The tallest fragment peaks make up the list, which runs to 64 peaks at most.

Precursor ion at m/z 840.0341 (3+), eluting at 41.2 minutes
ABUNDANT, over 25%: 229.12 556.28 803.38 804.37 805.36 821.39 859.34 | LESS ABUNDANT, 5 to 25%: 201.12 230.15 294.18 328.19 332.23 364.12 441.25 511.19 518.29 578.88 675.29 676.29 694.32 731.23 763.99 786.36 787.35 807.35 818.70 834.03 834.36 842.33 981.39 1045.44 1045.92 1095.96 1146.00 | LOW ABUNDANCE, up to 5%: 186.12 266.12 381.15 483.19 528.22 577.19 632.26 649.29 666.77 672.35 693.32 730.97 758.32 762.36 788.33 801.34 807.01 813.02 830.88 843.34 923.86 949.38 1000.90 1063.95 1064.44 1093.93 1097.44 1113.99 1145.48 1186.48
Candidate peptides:
- VEVTKDEGQAEATNM[+15.9949]DEDADGKK + a sodium ion in place of a proton (+21.982 Da) (site open) (90%)
Observed mass: 2517.080 Da
Assignments: 201.12: a2; 229.12: b2; 328.19: b3; 332.23: y3; 518.29: y5; 666.77: y12++; 672.35: b6; 730.97: y20+++; 762.36: y7; 763.99: y21+++; 807.01: y22+++; 818.70: parent-CH4SO+++; 834.03: parent-H2O+++; 834.36: parent-NH3+++; 859.34: y16++; 923.86: y17++; 981.39: y18++; 1000.90: b18++; 1045.44: y19++; 1063.95: y20-CH4SO++; 1093.93: b20++; 1095.96: y20++; 1145.48: y21++; 1186.48: b22++

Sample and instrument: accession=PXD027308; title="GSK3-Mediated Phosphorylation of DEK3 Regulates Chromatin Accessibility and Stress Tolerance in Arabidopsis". In terms of species, the sample is from Arabidopsis thaliana. Sample conditions: material: seedling nuclei; time: 10 days old; genotype: DEK3 T313D-GFP (phospho-mimic); treatment: GFP immunoprecipitation; extract: anti-GFP pull-down of cross-linked nuclear extract. Digest: trypsin. Spectra were acquired by HCD fragmentation; the instrument was Q Exactive.